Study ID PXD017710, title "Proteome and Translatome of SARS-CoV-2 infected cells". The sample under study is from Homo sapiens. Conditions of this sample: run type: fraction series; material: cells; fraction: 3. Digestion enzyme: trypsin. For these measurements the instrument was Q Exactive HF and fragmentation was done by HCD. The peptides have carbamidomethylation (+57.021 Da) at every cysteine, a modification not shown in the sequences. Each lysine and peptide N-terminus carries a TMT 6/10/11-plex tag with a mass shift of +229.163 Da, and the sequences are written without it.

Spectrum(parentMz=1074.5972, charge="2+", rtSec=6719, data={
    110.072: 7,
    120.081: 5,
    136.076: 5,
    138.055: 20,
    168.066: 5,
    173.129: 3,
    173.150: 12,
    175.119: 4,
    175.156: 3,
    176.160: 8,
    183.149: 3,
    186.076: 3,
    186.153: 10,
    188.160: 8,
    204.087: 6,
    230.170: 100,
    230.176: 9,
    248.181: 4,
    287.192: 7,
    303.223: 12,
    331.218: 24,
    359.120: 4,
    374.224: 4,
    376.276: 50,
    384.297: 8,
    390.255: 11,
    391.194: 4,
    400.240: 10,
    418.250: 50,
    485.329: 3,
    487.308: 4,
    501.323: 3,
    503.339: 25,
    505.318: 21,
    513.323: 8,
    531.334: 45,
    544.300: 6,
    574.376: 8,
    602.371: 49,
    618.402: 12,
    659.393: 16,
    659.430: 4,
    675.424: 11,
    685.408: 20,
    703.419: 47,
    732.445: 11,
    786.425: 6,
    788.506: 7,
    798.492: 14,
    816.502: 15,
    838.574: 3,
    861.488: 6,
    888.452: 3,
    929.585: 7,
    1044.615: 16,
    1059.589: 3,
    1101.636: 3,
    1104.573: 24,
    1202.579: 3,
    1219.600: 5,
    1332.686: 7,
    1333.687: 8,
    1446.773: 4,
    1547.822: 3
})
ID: TSLATILDGGEENLEK (prob. 0.99)
PTMs: only the fixed ones
Calculated monoisotopic mass: 2147.1727 Da
Error: +3.3 ppm
Share of listed intensity explained: 77%
Backbone bonds with an ion: 14 of 15
Source protein: Negative elongation factor C/D (NELFCD, Q8IXH7)
Protein positions: 207-222
Residues whose order the peaks leave open: G10-E11
Annotation:
230.170: whole tag
303.223: a(1)
331.218: b(1)
359.120: internal-DGGE
376.276: y(1)
390.255: a(2)
400.240: b(2)-18
418.250: b(2)
487.308: y(2)-18
503.339: a(3)
505.318: y(2)
513.323: b(3)-18
531.334: b(3)
574.376: a(4)
602.371: b(4)
618.402: y(3)
675.424: a(5)
685.408: b(5)-18
703.419: b(5)
732.445: y(4)
788.506: a(6)
798.492: b(6)-18
816.502: b(6)
861.488: y(5)
929.585: b(7)
1044.615: b(8)
1101.636: b(9)
1104.573: y(8)
1202.579: y(9)-17
1219.600: y(9)
1332.686: y(10)
1333.687: y(10) 13C